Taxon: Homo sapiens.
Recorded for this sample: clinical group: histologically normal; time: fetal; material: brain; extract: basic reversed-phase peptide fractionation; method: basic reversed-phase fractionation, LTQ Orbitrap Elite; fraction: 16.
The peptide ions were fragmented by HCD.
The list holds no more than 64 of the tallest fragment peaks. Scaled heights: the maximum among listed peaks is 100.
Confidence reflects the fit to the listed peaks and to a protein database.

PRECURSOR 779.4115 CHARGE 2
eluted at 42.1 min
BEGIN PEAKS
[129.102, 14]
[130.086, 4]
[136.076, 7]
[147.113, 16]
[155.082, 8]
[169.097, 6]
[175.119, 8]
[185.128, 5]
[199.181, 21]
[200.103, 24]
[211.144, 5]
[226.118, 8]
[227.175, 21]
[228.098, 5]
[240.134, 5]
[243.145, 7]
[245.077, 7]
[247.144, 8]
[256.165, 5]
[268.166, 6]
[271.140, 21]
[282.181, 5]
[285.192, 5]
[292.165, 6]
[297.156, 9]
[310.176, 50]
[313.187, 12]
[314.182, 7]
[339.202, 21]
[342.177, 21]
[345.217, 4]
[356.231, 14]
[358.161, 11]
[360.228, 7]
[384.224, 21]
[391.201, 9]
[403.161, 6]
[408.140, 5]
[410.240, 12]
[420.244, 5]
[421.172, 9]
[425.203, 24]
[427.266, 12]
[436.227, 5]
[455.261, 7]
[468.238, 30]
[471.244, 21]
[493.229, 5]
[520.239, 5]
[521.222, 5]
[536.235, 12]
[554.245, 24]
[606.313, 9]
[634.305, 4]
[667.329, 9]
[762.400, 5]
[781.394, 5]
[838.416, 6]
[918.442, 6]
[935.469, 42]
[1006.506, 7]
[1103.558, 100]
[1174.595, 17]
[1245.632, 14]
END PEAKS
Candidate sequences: {"GAALAAPAPGPGSGGPGPR": "very high"}
Modified residues: none; Formula: C67H108N22O21; Calculated mass: 1556.8059 Da; Precursor error: +1.6 ppm; Intensity explained: 43%; Protein match: Protein phosphatase 1 regulatory subunit 14B (PPP1R14B, Q96C90); Taxon: Homo sapiens; Observed mass: 1556.808 Da
Identified fragments:
BEGIN PEAKS
[129.102, 14] unassigned
[130.086, 4] unassigned
[136.076, 7] unassigned
[147.113, 16] unassigned
[155.082, 8] unassigned
[169.097, 6] unassigned
[175.119, 8] y1
[185.128, 5] unassigned
[199.181, 21] unassigned
[200.103, 24] b3
[211.144, 5] unassigned
[226.118, 8] internal APG
[227.175, 21] unassigned
[228.098, 5] unassigned
[240.134, 5] internal AAP
[243.145, 7] unassigned
[245.077, 7] unassigned
[247.144, 8] unassigned
[256.165, 5] internal AAL
[268.166, 6] unassigned
[271.140, 21] unassigned
[282.181, 5] unassigned
[285.192, 5] a4
[292.165, 6] unassigned
[297.156, 9] unassigned
[310.176, 50] unassigned
[313.187, 12] b4
[314.182, 7] unassigned
[339.202, 21] unassigned
[342.177, 21] unassigned
[345.217, 4] unassigned
[356.231, 14] a5
[358.161, 11] unassigned
[360.228, 7] unassigned
[384.224, 21] b5
[391.201, 9] y9++
[403.161, 6] unassigned
[408.140, 5] unassigned
[410.240, 12] unassigned
[420.244, 5] unassigned
[421.172, 9] unassigned
[425.203, 24] unassigned
[427.266, 12] a6
[436.227, 5] unassigned
[455.261, 7] b6
[468.238, 30] y11++
[471.244, 21] unassigned
[493.229, 5] unassigned
[520.239, 5] unassigned
[521.222, 5] unassigned
[536.235, 12] unassigned
[554.245, 24] unassigned
[606.313, 9] unassigned
[634.305, 4] unassigned
[667.329, 9] unassigned
[762.400, 5] unassigned
[781.394, 5] y9
[838.416, 6] y10
[918.442, 6] y11-NH3
[935.469, 42] y11
[1006.506, 7] y12
[1103.558, 100] y13
[1174.595, 17] y14
[1245.632, 14] y15
END PEAKS